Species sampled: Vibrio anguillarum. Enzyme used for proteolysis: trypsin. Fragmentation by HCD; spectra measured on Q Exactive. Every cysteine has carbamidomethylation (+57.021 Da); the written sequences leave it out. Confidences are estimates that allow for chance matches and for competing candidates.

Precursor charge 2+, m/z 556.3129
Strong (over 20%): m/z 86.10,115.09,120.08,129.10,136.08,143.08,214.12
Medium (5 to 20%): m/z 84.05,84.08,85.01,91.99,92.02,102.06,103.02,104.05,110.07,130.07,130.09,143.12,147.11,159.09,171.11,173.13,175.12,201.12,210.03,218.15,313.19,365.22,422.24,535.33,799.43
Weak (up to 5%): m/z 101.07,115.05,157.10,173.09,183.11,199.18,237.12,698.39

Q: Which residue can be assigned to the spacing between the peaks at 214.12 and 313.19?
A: For a gap of 99.07, the match is valine (V), with residue mass 99.07.

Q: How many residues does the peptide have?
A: 10 residues long.

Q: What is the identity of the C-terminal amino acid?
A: That is lysine (K).

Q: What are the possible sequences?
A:
1. (+43.01)-VAVTYLGFAK [90%]

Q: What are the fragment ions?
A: 147.11 y(1), 218.15 y(2), 365.22 y(3), 422.24 y(4), 535.33 y(5), 698.39 y(6), 799.43 y(7), 143.08 b(1), 214.12 b(2), 313.19 b(3), 129.10 y(1)-H2O, 130.09 y(1)-NH3, 201.12 y(2)-NH3, 115.09 a(1), 143.12 int AV-CO, 171.11 int AV, 84.08 imm. K-NH3, 86.10 imm. L/I, 120.08 imm. F, 136.08 imm. Y